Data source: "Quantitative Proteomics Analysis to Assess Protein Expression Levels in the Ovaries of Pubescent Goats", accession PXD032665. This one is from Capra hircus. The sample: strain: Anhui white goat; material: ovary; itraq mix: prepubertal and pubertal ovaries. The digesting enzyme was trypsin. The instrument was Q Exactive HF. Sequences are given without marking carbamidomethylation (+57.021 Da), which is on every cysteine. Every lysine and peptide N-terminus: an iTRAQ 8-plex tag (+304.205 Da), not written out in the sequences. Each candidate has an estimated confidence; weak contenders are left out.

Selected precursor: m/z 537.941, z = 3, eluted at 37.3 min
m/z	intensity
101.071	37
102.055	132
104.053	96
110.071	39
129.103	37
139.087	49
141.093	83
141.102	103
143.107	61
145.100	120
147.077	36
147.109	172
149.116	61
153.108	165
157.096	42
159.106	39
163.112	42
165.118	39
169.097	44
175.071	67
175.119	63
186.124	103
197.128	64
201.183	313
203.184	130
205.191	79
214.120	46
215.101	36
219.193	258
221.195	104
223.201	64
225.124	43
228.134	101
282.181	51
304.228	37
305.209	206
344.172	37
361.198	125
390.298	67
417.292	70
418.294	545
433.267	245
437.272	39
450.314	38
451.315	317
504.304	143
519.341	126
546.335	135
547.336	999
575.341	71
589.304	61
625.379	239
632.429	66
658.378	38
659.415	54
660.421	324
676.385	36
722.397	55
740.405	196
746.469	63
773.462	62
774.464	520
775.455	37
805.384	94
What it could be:
1. QAATMSEVEWR - 0.90
Modifications: only the fixed ones
Calculated mass: 1610.8029 Da
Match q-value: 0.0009
Order not fixed by the main ion series: S6-E7, V8-E9
Fragment matches: Q immonium at 101.071; E immonium at 102.055; M immonium at 104.053; y1 at 175.119; whole tag at 305.209; y2-NH3 at 344.172; y2 at 361.198; b1 at 433.267; b2 at 504.304; b3 at 575.341; y4 at 589.304; b4-H2O at 658.378; b4 at 676.385; y6 at 805.384
Probable second peptide in the scan: LELNVDSSK (3+, m/z 538.31): y1 at 451.315; b2 at 547.336; y3 at 625.379; b3 at 660.421; y4 at 740.405; b4 at 774.464